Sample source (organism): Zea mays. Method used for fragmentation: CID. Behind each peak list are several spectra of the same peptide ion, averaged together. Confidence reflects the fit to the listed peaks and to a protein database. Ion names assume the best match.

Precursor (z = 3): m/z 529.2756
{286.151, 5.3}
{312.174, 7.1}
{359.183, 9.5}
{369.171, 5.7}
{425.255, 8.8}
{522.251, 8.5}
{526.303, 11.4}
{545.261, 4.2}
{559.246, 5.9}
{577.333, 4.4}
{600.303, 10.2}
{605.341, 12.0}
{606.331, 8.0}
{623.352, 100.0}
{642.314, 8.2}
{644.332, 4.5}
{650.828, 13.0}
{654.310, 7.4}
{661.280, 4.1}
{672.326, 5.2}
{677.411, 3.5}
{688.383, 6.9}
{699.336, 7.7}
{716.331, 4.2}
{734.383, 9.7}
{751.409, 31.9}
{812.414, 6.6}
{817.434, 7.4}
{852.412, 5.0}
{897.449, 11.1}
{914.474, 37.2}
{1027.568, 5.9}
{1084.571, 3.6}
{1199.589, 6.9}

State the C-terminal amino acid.
Residue: arginine (R).

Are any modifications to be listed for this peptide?
Yes, report deamidation on N4.

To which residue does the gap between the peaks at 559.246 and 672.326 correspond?
gap=113.080; residue=leucine or isoleucine (L/I); residue mass=113.084

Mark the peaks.
b2 (286.151) | y2 (312.174) | y3 (425.255) | y4 (526.303) | b5 (559.246) | y10^2+ (600.303) | y5-H2O (605.341) | y5-NH3 (606.331) | y5 (623.352) | y11-NH3^2+ (642.314) | a6 (644.332) | y11^2+ (650.828) | b6-H2O (654.310) | b6 (672.326) | y6-NH3 (734.383) | y6 (751.409) | y7-NH3 (897.449) | y7 (914.474) | y9 (1084.571) | y10 (1199.589)

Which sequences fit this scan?
VWTN[+0.9840]GIYQPTLHR [99%]

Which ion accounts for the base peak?
m/z 623.352 is assigned as y5, that is, the last 5 residues (PTLHR), charge 1+.